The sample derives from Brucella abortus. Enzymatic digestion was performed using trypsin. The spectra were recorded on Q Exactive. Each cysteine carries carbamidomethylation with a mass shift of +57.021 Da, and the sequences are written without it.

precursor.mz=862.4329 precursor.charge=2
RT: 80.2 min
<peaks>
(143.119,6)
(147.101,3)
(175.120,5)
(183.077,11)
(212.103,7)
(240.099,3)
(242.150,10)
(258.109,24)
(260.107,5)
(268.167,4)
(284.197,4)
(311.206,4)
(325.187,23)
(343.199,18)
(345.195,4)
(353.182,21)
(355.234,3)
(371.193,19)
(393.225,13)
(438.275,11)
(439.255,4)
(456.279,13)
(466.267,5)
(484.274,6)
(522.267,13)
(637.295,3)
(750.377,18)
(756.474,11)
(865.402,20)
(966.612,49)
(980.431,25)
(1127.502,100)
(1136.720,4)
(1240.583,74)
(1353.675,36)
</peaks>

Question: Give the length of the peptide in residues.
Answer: The peptide has 15 residues.

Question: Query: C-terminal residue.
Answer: It is arginine (R).

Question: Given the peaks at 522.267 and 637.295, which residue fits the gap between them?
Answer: The match is aspartate (D): gap 115.028, residue mass 115.027.

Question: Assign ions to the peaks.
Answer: 175.120 y1, 393.225 y3, 522.267 y4, 637.295 y5, 750.377 y6, 865.402 y7, 980.431 y8, 1127.502 y9, 1240.583 y10, 1353.675 y11, 258.109 b3, 371.193 b4, 484.274 b5, 183.077 b2-H2O, 240.099 b3-H2O, 353.182 b4-H2O, 466.267 b5-H2O, 343.199 a4, 456.279 a5, 242.150 int(AGL), 284.197 int(GLL), 355.234 int(AGLL)

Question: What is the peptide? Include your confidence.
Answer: EAGLLIFDDIDEAFR
Estimated probability: 0.99

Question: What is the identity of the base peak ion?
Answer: That peak, m/z 1127.502, is y9: the last 9 residues (FDDIDEAFR), charge 1+.

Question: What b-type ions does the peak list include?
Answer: b3, b4 and b5.

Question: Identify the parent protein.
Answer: Transcriptional regulator, TetR family (BruAb1_1377, Q57CC6), residues 155 to 169.